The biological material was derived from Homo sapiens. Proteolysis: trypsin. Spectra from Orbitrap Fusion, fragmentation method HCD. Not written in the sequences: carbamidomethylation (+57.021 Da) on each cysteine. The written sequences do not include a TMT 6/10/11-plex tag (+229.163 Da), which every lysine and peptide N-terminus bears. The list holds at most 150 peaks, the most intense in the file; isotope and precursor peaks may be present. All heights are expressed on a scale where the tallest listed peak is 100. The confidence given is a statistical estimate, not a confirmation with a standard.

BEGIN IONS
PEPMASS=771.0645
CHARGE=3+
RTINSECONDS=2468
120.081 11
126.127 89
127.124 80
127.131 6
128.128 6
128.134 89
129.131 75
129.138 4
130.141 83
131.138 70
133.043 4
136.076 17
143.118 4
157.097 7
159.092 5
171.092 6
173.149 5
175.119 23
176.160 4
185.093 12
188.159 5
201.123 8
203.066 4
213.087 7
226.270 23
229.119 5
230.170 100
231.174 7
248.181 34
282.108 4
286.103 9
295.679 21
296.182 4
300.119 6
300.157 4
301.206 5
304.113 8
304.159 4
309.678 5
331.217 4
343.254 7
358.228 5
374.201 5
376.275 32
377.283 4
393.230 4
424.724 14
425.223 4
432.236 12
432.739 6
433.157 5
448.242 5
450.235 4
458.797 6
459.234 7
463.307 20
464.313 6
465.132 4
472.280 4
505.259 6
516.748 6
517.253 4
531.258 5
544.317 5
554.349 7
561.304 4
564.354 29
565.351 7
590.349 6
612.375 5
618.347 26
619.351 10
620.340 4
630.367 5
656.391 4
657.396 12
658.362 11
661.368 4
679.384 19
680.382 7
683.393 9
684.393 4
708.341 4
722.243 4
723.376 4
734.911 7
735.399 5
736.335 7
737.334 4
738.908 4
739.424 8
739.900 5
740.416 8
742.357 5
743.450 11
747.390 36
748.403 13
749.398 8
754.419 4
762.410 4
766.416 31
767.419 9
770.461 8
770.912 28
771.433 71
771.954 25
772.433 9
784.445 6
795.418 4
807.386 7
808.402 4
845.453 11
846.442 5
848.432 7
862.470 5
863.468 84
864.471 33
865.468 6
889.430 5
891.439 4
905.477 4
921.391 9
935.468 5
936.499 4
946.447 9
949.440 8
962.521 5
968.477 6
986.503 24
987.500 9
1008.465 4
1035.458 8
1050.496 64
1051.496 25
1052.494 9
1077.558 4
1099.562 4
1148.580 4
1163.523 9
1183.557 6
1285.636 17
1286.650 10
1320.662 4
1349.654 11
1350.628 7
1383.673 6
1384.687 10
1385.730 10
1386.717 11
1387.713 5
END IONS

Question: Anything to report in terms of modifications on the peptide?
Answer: Yes, report oxidation on M2.

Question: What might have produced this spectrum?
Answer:
- AM[Oxidation]GIETSDIADVPSDTSK - 0.99

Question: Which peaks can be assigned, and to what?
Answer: 376.275 -> y1 +K, 463.307 -> y2 +S, 564.354 -> y3 +T, 679.384 -> y4 +D, 766.416 -> y5 +S, 863.468 -> y6 +P, 432.236 -> y6^2, 1077.558 -> y8 +DV, 301.206 -> b1 +A, 448.242 -> b2 +M[Oxidation], 505.259 -> b3 +G, 618.347 -> b4 +I, 747.390 -> b5 +E, 848.432 -> b6 +T, 935.468 -> b7 +S, 1050.496 -> b8 +D, 1349.654 -> b11 +IAD, 661.368 -> y4-H2O, 748.403 -> y5-H2O, 845.453 -> y6-H2O, 846.442 -> y6-NH3, 723.376 -> y12-H2O^2, 554.349 -> b4-CH4SO, 683.393 -> b5-CH4SO, 986.503 -> b8-CH4SO, 590.349 -> a4, 282.108 -> int(PSD-H2O), 286.103 -> int(TSD-H2O), 300.119 -> int(PSD), 300.157 -> int(GIE), 304.113 -> int(TSD), 433.157 -> int(ETSD), 230.170 -> cleaved tag, 126.127 -> reporter ion, 127.124 -> reporter ion, 127.131 -> reporter ion, 128.128 -> reporter ion, 128.134 -> reporter ion, 129.131 -> reporter ion, 129.138 -> reporter ion, 130.141 -> reporter ion, 131.138 -> reporter ion, 231.174 -> cleaved tag isotope, 377.283 -> y1 isotope, 432.739 -> y6^2 isotope, 464.313 -> y2 isotope, 619.351 -> b4 isotope, 680.382 -> y4 isotope, 684.393 -> b5-CH4SO isotope, 767.419 -> y5 isotope, 864.471 -> y6 isotope, 865.468 -> y6 2nd isotope, 987.500 -> b8-CH4SO isotope, 1051.496 -> b8 isotope, 1052.494 -> b8 2nd isotope

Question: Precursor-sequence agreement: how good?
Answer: The theoretical value, m/z 771.0628, yields a relative error of +2.2 ppm.

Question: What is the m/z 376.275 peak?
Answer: Peak at m/z 376.275, assigned y1: the last residue (K), charge 1+.